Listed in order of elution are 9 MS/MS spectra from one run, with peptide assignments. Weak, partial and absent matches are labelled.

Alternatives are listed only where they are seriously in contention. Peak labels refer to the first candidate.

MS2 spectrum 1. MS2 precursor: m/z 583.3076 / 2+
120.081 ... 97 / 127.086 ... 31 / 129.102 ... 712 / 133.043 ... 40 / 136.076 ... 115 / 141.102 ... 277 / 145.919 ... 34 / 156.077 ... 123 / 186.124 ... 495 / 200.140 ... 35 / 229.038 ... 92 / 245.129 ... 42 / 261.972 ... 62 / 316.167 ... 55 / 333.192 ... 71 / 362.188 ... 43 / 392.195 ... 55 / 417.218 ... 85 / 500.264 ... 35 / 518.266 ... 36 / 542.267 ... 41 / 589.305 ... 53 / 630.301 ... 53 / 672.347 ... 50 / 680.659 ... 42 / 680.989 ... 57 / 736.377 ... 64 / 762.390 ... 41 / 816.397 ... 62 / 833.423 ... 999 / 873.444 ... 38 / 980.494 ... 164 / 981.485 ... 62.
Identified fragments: y(5) (518.266) | y(6) (589.305) | y(7) (736.377) | y(9) (980.494) | b(2) (186.124) | b(3) (333.192) | b(8) (833.423) | b(8)²⁺ (417.218) | y(5)-H2O (500.264) | b(3)-NH3 (316.167) | b(8)-NH3 (816.397) | int. FP (245.129) | int. FPF (392.195) | imm F (120.081)
Best match: GKFPFAANSRA (85%)
Share of listed intensity explained: 54%; Residues whose order the peaks leave open: G1-K2, A7-N8, S9-A11

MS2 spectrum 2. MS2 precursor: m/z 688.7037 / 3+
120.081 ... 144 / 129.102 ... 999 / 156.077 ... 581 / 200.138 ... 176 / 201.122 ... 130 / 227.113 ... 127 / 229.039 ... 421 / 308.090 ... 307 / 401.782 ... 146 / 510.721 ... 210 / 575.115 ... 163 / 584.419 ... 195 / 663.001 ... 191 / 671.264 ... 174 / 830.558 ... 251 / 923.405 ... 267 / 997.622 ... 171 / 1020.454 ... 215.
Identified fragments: y(2) (308.090) | y(9) (923.405) | y(10) (1020.454) | y(10)²⁺ (510.721) | b(5) (584.419) | b(7) (830.558) | imm F (120.081)
Best match: KTKIIFVVGGPGSGKGTQC[Carbamidomethyl]E selected as M+1 (90%)
Share of listed intensity explained: 33%; Protein's organism: Homo sapiens; Residues whose order the peaks leave open: K1-I5, F6-V7, V8-G10, G12-Q18, C19-E20

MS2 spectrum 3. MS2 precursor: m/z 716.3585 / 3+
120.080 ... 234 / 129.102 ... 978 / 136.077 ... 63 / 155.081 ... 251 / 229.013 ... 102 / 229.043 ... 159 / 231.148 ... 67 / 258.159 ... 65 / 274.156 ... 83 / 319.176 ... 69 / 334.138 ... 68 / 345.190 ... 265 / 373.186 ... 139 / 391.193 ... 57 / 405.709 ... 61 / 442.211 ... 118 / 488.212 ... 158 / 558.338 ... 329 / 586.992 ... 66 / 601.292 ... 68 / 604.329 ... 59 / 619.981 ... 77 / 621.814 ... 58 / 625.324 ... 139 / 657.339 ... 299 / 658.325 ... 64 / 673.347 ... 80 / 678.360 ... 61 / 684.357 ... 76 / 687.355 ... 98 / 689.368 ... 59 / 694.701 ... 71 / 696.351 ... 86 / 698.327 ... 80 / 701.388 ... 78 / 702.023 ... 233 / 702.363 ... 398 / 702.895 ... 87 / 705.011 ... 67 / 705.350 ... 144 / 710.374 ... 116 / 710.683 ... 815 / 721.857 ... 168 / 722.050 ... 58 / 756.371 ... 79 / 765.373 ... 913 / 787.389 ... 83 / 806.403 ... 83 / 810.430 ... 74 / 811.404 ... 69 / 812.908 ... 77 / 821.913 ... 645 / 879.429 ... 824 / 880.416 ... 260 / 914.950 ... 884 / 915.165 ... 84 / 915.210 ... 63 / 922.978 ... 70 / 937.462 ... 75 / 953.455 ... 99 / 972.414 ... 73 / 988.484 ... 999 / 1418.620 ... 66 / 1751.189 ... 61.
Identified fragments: y(5) (558.338) | y(11)²⁺ (621.814) | y(12)²⁺ (657.339) | y(13)²⁺ (721.857) | y(14)²⁺ (765.373) | y(15)²⁺ (821.913) | y(16)²⁺ (879.429) | y(17)²⁺ (914.950) | y(18)²⁺ (988.484) | b(2) (319.176) | b(6) (705.350) | y(14)-H2O²⁺ (756.371) | y(15)-H2O²⁺ (812.908) | b(3)-NH3 (373.186) | b(4)-NH3 (488.212) | b(5)-NH3 (601.292) | b(6)-H2O (687.355) | prec-NH3³⁺ (710.683) | int. FAD (334.138) | imm F (120.080)
Best match: [Carbamyl]-KFADLSEAANRNNDALRQA (65%) or K[Carbamyl]FADLSEAANRNNDALRQA (25%)
Protein's organism: Homo sapiens

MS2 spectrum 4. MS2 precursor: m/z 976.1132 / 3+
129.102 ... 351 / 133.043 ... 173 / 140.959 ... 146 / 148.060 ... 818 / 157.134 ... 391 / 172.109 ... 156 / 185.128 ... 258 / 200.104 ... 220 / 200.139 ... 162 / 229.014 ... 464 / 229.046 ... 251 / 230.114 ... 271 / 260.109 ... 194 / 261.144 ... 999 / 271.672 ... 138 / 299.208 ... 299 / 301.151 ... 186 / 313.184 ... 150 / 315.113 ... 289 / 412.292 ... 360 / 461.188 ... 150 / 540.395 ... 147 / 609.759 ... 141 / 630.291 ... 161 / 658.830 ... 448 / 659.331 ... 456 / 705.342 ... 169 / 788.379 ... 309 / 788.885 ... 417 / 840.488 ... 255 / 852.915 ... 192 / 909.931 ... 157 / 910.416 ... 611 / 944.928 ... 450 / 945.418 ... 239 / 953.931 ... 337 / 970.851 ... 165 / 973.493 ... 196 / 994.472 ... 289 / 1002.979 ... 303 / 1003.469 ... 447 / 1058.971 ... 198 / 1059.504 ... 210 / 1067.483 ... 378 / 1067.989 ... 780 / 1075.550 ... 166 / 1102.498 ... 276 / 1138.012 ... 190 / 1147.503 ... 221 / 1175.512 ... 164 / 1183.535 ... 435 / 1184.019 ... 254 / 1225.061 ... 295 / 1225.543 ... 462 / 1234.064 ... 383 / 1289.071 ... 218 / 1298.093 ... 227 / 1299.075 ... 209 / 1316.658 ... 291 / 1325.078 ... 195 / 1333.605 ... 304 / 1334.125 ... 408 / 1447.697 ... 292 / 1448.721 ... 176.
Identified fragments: y(1) (148.060) | y(2) (261.144) | b(2) (200.139) | b(3) (299.208) | b(4) (412.292) | b(5) (540.395) | b(8) (840.488) | b(12) (1316.658) | b(12)²⁺ (658.830) | b(13) (1447.697) | b(14)²⁺ (788.379) | b(15)²⁺ (852.915) | b(16)²⁺ (910.416) | b(17)²⁺ (953.931) | b(18)²⁺ (1003.469) | b(19)²⁺ (1067.989) | b(21)²⁺ (1183.535) | b(22)²⁺ (1234.064) | b(23)²⁺ (1298.093) | b(24)²⁺ (1333.605) | b(17)-H2O²⁺ (944.928) | b(17)-NH3²⁺ (945.418) | b(18)-H2O²⁺ (994.472) | b(19)-H2O²⁺ (1058.971) | b(22)-H2O²⁺ (1225.061) | b(22)-NH3²⁺ (1225.543) | b(23)-H2O²⁺ (1289.071) | b(24)-NH3²⁺ (1325.078) | int. AL-CO (157.134) | int. QA-CO (172.109) | int. AL (185.128) | int. QA (200.104) | int. TQ (230.114) | int. MQ (260.109) | int. ATQ (301.151) | imm C(cam) (133.043) | b(12)²⁺ 13C (659.331) | b(14)²⁺ 13C (788.885)
Best match: KAVIKNADMSEEMQQ[Deamidated]DSVEC[Carbamidomethyl]ATQALE (60%) or KAVIKNADMSEEMQ[Deamidated]QDSVEC[Carbamidomethyl]ATQALE (25%)
Protein's organism: Homo sapiens

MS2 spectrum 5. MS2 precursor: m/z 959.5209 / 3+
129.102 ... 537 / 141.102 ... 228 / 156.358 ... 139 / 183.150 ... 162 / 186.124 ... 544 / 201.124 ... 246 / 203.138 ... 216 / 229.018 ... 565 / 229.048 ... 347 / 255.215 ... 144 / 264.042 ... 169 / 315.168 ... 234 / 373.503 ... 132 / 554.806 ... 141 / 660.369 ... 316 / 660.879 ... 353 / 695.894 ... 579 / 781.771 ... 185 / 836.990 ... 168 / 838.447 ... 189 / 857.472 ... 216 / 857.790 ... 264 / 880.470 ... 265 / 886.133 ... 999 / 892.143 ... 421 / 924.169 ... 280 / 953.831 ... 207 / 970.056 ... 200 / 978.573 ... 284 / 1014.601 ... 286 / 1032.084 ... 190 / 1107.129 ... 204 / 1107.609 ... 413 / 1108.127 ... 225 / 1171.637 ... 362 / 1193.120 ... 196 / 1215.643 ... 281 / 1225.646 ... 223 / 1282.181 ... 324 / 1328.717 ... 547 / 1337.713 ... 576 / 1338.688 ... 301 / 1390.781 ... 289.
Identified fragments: y(2) (203.138) | y(21)²⁺ (1032.084) | b(1) (186.124) | b(2) (315.168) | b(9) (1107.609) | b(11)²⁺ (660.369) | b(12) (1390.781) | b(12)²⁺ (695.894) | b(15)²⁺ (836.990) | b(18)²⁺ (978.573) | b(21)²⁺ (1107.129) | b(22)²⁺ (1171.637) | b(26)²⁺ (1337.713) | b(18)-NH3²⁺ (970.056) | b(26)-H2O²⁺ (1328.717) | prec-NH3³⁺ (953.831) | int. LS (201.124)
Best match: [Carbamidomethyl]-KELSDIAHRIVAPGKGILAADESTGSIA (15%) or K[Carbamidomethyl]ELSDIAHRIVAPGKGILAADESTGSIA (5%) or KE[Carbamidomethyl]LSDIAHRIVAPGKGILAADESTGSIA (5%)

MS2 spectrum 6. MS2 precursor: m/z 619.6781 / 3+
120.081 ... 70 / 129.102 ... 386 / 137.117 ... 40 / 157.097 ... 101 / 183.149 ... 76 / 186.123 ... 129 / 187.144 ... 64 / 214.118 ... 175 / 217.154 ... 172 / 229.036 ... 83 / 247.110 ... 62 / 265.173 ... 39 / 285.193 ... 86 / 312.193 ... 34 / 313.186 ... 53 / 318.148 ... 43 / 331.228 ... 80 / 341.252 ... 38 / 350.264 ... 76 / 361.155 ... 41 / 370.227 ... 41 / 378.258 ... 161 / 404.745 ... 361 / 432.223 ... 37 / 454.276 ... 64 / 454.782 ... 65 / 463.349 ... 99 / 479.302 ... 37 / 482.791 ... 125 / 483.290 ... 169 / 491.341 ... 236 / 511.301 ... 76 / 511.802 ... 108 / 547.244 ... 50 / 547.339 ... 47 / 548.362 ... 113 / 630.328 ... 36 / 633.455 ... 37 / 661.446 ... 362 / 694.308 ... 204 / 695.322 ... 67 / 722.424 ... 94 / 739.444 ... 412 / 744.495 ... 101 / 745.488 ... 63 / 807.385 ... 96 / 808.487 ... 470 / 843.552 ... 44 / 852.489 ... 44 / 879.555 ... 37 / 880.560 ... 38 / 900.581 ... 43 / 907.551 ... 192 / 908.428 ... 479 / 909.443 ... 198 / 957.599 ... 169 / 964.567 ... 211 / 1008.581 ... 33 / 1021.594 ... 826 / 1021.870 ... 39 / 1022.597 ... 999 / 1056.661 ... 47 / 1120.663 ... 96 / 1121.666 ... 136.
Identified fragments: y(4) (547.244) | y(5) (694.308) | y(6) (807.385) | y(7) (908.428) | b(3) (341.252) | b(7) (739.444) | b(7)²⁺ (370.227) | b(7)-NH3 (722.424) | imm F (120.081)
Best match: KLVINGNPITIFQERD (90%)
Share of listed intensity explained: 16%; Protein's organism: Homo sapiens; Residues whose order the peaks leave open: K1-V3, I4-N7, P8-I9, Q13-D16

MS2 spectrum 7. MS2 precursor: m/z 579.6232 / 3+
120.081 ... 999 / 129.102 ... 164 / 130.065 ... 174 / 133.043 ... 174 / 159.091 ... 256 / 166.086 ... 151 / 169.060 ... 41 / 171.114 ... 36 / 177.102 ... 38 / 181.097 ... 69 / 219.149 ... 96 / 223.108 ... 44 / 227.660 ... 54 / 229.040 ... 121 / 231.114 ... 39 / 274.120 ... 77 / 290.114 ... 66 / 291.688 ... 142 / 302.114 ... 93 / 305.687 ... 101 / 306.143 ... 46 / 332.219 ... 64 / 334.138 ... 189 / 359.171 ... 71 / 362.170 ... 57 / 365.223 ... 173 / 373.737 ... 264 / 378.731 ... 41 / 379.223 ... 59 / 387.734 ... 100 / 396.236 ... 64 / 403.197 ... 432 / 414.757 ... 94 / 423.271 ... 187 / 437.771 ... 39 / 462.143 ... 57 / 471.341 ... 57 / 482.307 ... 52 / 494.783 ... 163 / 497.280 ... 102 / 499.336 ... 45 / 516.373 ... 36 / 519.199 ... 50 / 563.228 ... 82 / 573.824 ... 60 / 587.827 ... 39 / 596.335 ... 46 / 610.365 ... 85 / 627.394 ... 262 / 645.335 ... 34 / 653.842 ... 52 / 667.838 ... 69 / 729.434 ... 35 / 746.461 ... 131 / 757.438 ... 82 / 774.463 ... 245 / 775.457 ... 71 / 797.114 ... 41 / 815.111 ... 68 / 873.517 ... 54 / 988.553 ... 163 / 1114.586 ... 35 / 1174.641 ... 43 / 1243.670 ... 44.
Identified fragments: y(1) (166.086) | y(2) (223.108) | y(3) (306.143) | y(4) (403.197) | y(5) (563.228) | b(4) (499.336) | b(5) (627.394) | b(6) (774.463) | b(6)²⁺ (387.734) | b(8) (988.553) | b(8)²⁺ (494.783) | b(9) (1174.641) | b(9)²⁺ (587.827) | b(10)²⁺ (667.838) | b(4)-NH3 (482.307) | b(5)-NH3 (610.365) | b(5)-NH3²⁺ (305.687) | b(6)-NH3 (757.438) | b(6)-H2O²⁺ (378.731) | b(6)-NH3²⁺ (379.223) | a(4) (471.341) | int. PT[Dehydrated] (181.097) | int. DW-CO (274.120) | int. DW (302.114) | int. FVD (362.170) | int. DWC[Carbamidomethyl] (462.143) | imm F (120.081) | imm C(cam) (133.043) | imm W (159.091)
Best match: KRTIQFVDWC[Carbamidomethyl]PT[Dehydrated]GF (90%)
Share of listed intensity explained: 58%; Residues whose order the peaks leave open: K1-I4, V7-D8

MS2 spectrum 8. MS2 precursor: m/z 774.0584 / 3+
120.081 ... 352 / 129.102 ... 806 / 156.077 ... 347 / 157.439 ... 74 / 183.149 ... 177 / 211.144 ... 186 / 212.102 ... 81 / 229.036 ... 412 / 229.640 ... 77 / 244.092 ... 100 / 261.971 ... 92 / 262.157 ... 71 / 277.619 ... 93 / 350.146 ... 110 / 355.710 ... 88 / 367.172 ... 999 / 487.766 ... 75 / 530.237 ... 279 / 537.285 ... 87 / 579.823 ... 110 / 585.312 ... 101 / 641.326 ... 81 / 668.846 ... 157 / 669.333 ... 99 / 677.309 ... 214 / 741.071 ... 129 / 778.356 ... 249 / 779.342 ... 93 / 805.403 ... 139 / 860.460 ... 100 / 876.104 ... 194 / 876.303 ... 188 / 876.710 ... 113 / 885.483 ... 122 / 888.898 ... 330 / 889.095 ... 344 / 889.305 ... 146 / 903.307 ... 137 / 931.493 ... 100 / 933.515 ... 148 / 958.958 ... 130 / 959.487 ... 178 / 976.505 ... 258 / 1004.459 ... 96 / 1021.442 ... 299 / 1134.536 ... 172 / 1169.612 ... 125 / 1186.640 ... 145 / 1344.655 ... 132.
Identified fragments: y(1) (156.077) | y(3) (367.172) | y(4) (530.237) | y(5) (677.309) | y(6) (778.356) | y(8) (1021.442) | y(9) (1134.536) | y(11) (1344.655) | b(8) (976.505) | b(9)²⁺ (537.285) | b(10) (1186.640) | y(3)-NH3 (350.146) | b(8)-NH3 (959.487) | b(10)-NH3 (1169.612) | b(10)-NH3²⁺ (585.312) | int. PL-CO (183.149) | int. PL (211.144) | int. PN (212.102) | int. DQ (244.092) | imm F (120.081)
Best match: KK[Carbamyl]LGTEEFPLIDQTFYPNH (70%) or [Carbamyl]-KKLGTEEFPLIDQTFYPNH (10%) or K[Carbamyl]KLGTEEFPLIDQTFYPNH (5%)
Protein's organism: Homo sapiens

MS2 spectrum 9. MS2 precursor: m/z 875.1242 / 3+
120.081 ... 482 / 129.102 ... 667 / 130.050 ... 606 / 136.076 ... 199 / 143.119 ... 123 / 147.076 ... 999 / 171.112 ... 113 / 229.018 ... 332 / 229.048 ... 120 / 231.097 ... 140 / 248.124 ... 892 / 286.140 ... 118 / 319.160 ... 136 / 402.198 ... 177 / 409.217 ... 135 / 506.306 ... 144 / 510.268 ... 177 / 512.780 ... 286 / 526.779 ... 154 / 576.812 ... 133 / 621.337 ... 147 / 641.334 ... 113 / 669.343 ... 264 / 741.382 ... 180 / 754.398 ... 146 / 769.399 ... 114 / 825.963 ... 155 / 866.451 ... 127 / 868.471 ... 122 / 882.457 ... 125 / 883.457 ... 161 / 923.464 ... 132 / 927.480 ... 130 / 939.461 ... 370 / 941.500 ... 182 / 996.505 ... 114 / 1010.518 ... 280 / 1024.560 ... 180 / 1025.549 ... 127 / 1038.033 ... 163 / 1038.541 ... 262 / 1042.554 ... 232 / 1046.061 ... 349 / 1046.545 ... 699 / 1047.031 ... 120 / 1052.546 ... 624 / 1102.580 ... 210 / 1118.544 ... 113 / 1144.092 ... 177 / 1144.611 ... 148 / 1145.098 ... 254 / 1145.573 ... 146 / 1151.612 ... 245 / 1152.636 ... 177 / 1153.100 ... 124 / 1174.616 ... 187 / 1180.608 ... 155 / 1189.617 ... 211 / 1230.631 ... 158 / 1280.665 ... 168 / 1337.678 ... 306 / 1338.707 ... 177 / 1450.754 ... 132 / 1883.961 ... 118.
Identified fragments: y(1) (147.076) | y(2) (248.124) | y(3) (319.160) | y(7) (741.382) | y(9) (941.500) | y(10) (1042.554) | b(4) (506.306) | b(5) (621.337) | b(7) (882.457) | b(8) (939.461) | b(9) (1052.546) | b(9)²⁺ (526.779) | b(10) (1151.612) | b(11) (1280.665) | b(12) (1337.678) | b(12)²⁺ (669.343) | b(13) (1450.754) | b(18)²⁺ (1010.518) | b(20)²⁺ (1102.580) | b(21)²⁺ (1153.100) | y(1)-NH3 (130.050) | y(2)-NH3 (231.097) | y(4)-H2O (402.198) | y(10)-H2O²⁺ (512.780) | b(16)-H2O²⁺ (883.457) | b(21)-H2O²⁺ (1144.092) | b(23)-NH3²⁺ (1230.631) | a(1) (129.102) | a(9) (1024.560) | int. GI-CO (143.119) | int. GI (171.112) | int. VEG (286.140) | int. TVHA (409.217) | imm F (120.081)
Best match: K[Formyl]VIHDNFGIVEGLMTTVHAITATQ (20%) or [Formyl]-KVIHDNFGIVEGLMTTVHAITATQ (15%)

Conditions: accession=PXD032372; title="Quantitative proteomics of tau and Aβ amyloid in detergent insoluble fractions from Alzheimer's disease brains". Sample species: Homo sapiens. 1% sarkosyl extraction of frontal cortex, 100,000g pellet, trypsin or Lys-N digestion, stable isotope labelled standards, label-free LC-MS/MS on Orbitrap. Experimental condition: material: frontal cortex; clinical group: Alzheimer's disease. Cleaved with Lys-N. Setup: Orbitrap Eclipse, HCD.